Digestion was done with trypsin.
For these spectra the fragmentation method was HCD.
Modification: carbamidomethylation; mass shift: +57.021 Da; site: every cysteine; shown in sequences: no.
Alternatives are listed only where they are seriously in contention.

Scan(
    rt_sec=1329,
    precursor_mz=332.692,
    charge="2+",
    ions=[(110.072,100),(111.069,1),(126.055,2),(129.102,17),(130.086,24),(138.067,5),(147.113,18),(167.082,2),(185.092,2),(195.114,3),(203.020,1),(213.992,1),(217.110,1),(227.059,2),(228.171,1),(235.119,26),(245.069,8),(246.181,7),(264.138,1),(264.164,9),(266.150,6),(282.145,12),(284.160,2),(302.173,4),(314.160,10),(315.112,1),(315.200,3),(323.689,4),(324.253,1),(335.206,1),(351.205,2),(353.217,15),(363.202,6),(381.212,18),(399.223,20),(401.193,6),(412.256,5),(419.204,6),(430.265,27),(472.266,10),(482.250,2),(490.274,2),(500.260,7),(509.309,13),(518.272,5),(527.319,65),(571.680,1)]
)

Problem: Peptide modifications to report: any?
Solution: No, none to report.

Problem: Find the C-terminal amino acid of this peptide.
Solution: Lysine [K].

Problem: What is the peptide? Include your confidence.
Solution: HPPSVK, 0.90

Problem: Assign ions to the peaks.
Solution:
110.072 immonium H
527.319 y5+
430.265 y4+
235.119 b2+
130.086 y1-NH3+
147.113 y1+
381.212 int. PPSV
129.102 y1-H2O+
509.309 y5-H2O+
282.145 int. PPS
314.160 b3-H2O+
264.164 y5++
246.181 y2+
500.260 b5-H2O+
266.150 int. PSV-H2O
419.204 b4+
401.193 b4-H2O+
518.272 b5+
412.256 y4-H2O+
323.689 prec-H2O++
315.200 y3-H2O+
195.114 int. PP
490.274 a5+
185.092 int. PS
284.160 int. PSV
167.082 int. PS-H2O
228.171 y2-H2O+
217.110 b2-H2O+

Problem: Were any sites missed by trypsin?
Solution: Zero.